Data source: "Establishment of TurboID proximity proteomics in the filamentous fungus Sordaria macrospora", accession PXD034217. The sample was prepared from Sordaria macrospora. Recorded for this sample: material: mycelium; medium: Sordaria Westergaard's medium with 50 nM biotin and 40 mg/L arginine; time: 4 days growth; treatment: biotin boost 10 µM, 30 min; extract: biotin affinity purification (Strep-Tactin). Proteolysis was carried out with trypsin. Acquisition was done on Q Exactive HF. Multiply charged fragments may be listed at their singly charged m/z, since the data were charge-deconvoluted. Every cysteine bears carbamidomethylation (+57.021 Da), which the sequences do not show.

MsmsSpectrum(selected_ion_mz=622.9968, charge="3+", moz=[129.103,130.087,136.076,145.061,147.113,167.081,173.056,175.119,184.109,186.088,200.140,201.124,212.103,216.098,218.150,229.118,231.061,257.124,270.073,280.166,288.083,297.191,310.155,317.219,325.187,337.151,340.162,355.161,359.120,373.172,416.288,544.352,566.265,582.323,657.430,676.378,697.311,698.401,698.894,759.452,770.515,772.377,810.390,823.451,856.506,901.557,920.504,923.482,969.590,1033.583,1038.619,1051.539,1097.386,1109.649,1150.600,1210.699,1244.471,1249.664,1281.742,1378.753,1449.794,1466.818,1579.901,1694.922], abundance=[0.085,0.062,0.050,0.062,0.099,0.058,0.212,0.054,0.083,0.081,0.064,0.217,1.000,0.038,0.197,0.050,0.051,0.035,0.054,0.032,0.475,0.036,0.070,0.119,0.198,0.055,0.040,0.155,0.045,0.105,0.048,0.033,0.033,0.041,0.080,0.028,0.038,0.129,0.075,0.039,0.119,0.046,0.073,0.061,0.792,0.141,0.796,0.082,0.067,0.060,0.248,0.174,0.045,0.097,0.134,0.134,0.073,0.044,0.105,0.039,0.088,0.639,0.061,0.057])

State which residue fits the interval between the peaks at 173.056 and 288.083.
Taking the difference yields 115.027, in agreement with aspartate (D), residue mass 115.027.

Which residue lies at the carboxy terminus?
Lysine (K)

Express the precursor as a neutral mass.
Evaluating 3 × (m/z − 1.00728) gives 1865.969 Da.

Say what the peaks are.
147.113,y1
218.150,y2
317.219,y3
416.288,y4
544.352,y5
657.430,y6
770.515,y7
901.557,y8
1038.619,y9
1109.649,y10
1210.699,y11
1281.742,y12
1466.818,y14
1579.901,y15
1694.922,y16
173.056,b2
288.083,b3
129.103,y1-H2O
130.087,y1-NH3
200.140,y2-H2O
201.124,y2-NH3
1378.753,y13-NH3
1449.794,y14-NH3
270.073,b3-H2O
145.061,a2
186.088,internal-AN
229.118,internal-DI
231.061,internal-DD
257.124,internal-ANA

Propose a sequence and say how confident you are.
GDDIANATAHMLLQVVAK 0.99

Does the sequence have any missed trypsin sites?
The peptide contains none.

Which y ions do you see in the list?
y1, y2, y3, y4, y5, y6, y7, y8, y9, y10, y11, y12, y14, y15 and y16.